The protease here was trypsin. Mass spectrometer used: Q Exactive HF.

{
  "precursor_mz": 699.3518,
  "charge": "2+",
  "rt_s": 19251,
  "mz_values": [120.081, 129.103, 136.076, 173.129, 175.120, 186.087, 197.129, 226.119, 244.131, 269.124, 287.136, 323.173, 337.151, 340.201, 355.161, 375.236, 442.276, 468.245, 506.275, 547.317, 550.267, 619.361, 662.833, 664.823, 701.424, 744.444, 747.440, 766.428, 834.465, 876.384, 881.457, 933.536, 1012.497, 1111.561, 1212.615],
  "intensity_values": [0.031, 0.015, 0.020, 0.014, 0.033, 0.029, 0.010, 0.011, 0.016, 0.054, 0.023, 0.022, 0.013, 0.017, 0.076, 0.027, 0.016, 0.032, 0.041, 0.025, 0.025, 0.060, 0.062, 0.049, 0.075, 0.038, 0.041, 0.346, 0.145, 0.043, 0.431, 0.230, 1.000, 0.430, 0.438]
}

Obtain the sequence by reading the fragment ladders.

Converting the precursor at m/z 699.3518 (2+) to neutral mass gives 1396.689 Da.

y ions: C-terminus first, starting mass water plus a proton (19.018):
y1 175.120: +156.102 = R
y3 375.236: +200.116 = a gap that fits L/I + S, or T + V (order open)
y4 506.275: +131.039 = M
y5 619.361: +113.086 = L/I
y6 766.428: +147.067 = F
y7 881.457: +115.029 = D
y8 1012.497: +131.040 = M
y9 1111.561: +99.064 = V
y10 1212.615: +101.054 = T
How far from the last y ion to MH+? 185.08 = a gap that fits A + N, or G + Q (order open)

From the N-terminus, the b series, with one proton (1.007) as its origin:
b2 186.087: +185.080 = a gap that fits A + N, or G + Q (order open)
b3 287.136: +101.049 = T

These singly charged ions give only part of the sequence: <gap 185.080>TVMDFLM<gap 200.116>R. Each L may be isoleucine.

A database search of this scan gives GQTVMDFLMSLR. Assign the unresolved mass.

185.080 Da is GQ, whose residues add up to 185.080.
200.116 Da is SL, whose residues add up to 200.116.
Peptide mass: 1396.684 Da (calculated).

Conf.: secure, 99%
Peak labels:
- y1, 175.120
- y3, 375.236
- y4, 506.275
- y5, 619.361
- y6, 766.428
- y7, 881.457
- y8, 1012.497
- y9, 1111.561
- y10, 1212.615
- b2, 186.087
- b3, 287.136
- b3-H2O, 269.124
- imm F, 120.081